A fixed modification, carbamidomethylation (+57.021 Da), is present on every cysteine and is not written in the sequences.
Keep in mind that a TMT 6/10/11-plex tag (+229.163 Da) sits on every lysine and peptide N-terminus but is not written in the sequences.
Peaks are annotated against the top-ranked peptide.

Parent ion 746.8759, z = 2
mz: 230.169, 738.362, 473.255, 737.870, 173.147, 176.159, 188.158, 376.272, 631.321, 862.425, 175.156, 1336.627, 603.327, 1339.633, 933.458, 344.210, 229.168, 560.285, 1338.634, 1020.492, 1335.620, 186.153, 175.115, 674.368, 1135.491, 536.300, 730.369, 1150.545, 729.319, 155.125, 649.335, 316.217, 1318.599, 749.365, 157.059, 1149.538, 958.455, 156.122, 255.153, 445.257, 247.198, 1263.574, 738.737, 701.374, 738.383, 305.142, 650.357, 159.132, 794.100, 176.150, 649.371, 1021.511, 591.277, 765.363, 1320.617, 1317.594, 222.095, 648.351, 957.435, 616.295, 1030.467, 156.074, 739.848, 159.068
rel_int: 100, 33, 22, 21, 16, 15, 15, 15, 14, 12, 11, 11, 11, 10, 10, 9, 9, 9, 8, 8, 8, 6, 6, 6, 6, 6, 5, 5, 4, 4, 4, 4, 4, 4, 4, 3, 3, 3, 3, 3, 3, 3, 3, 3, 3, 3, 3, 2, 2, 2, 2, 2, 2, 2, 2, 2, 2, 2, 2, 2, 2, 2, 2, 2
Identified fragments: 376.272 = y1 +K, 536.300 = y2 +C, 650.357 = y3 +N, 862.425 = y5 +DP, 933.458 = y6 +A, 1020.492 = y7 +S, 1149.538 = y8 +E, 344.210 = b1 +N, 473.255 = b2 +E, 560.285 = b3 +S, 631.321 = b4 +A, 957.435 = b7 +DPN, 730.369 = y4-NH3, 729.319 = b5-NH3, 316.217 = a1, 445.257 = a2, 603.327 = a4, 737.870 = p-H2O++, 738.362 = p-NH3++, 230.169 = intact tag, 1150.545 = y8 M+1
Candidate peptides:
1) NESADPNCK, probability 99%
Mods: only the fixed ones; Precursor mass error: -1.4 ppm; Bonds covered: 7 of 8; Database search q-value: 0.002; Precursor neutral mass: 1491.737 Da; Stretches of unproven order: D5-P6

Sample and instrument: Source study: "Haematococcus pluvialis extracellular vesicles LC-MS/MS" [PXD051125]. Experimental condition: organism: Haematococcus pluvialis; material: extracellular vesicles from culture medium; treatment: high light (350 µmol/m2/s) and sodium acetate (45 mM) stress; extract: exosome protein extraction kit, tryptic peptides; method: TMT labelling, HPLC fractionation, LC-MS/MS. Enzyme used for proteolysis: trypsin.